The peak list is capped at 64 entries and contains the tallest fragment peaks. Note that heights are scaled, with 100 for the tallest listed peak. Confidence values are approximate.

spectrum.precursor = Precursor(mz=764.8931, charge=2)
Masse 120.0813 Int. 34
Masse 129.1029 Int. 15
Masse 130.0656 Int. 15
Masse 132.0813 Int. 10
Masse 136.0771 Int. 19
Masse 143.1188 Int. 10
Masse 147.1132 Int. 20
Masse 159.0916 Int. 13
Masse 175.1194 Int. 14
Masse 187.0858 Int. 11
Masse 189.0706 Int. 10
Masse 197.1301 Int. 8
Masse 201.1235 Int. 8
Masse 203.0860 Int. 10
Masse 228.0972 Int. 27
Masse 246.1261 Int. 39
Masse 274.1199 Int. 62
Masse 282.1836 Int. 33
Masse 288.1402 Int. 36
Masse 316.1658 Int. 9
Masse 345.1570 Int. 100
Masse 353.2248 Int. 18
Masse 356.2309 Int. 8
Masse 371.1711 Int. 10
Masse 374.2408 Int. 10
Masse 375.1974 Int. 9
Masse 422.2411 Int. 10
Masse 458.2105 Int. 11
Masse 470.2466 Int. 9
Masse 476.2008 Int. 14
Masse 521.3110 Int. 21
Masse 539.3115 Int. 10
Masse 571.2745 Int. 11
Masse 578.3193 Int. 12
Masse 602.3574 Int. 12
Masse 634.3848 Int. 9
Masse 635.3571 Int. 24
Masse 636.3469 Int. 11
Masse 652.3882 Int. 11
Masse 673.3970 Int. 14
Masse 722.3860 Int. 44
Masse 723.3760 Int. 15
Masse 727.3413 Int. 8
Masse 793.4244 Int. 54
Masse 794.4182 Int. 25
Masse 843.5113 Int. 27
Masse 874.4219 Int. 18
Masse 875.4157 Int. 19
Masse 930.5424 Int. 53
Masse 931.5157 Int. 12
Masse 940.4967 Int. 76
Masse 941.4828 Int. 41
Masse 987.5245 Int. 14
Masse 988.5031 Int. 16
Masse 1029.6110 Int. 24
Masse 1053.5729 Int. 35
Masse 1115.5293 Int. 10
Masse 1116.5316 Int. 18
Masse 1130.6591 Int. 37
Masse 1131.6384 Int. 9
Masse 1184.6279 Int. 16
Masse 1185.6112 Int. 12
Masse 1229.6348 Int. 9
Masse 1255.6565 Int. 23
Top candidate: SWAMLFASGGFQVK
Estimated confidence: 99%
Not ruled out: nothing close
Calculated mass: 1527.7544 Da
Backbone bonds with an ion: 10 of 13
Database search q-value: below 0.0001
Protein's organism: Homo sapiens
Annotated peaks:
ion	m/z
y1	147.1132
y3	374.2408
y4	521.3110
y6	635.3571
y7	722.3860
y8	793.4244
y9	940.4967
y10	1053.5729
y11	1184.6279
y12	1255.6565
b2	274.1199
b3	345.1570
b4	476.2008
y1-H2O	129.1029
y3-H2O	356.2309
b5-H2O	571.2745
a2	246.1261
int(AM)	203.0860
immonium F	120.0813
immonium W	159.0916

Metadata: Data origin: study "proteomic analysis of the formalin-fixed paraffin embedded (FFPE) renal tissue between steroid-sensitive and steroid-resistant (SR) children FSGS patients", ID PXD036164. The biological source of the sample is Homo sapiens. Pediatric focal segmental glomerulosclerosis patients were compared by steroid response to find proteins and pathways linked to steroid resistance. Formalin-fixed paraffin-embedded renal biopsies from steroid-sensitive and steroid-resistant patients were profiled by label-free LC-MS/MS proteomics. Sample details: material: kidney biopsy, formalin-fixed paraffin-embedded; clinical group: focal segmental glomerulosclerosis (children). Proteins were digested with trypsin. These are HCD spectra acquired on Q Exactive HF.